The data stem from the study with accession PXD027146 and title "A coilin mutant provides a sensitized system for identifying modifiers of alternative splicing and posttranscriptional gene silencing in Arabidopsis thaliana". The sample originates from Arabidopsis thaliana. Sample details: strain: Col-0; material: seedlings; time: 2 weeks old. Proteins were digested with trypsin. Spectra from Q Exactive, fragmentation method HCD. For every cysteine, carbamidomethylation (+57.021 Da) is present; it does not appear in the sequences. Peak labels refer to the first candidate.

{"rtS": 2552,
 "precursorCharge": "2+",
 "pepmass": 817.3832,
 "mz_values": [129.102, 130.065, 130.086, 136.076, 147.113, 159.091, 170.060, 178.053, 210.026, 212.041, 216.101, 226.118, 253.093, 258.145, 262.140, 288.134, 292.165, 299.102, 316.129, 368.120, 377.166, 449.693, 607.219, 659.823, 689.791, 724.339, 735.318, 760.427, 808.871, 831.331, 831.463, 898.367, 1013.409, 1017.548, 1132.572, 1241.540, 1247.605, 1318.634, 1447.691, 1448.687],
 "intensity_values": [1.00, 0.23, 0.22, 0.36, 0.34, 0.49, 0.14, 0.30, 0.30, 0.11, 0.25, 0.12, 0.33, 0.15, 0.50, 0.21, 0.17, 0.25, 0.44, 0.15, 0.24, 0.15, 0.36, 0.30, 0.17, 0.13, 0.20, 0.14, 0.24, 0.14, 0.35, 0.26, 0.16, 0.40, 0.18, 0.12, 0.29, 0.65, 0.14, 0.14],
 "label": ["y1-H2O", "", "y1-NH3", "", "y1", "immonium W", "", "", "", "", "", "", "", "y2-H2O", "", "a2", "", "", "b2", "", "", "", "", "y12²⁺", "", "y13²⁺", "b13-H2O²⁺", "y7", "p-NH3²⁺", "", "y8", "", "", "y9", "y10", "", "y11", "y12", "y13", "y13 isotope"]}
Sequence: WEADDWATRGGIEK
Probability correct: 75%
Also possible: WEADDWATRGGLEK (20%)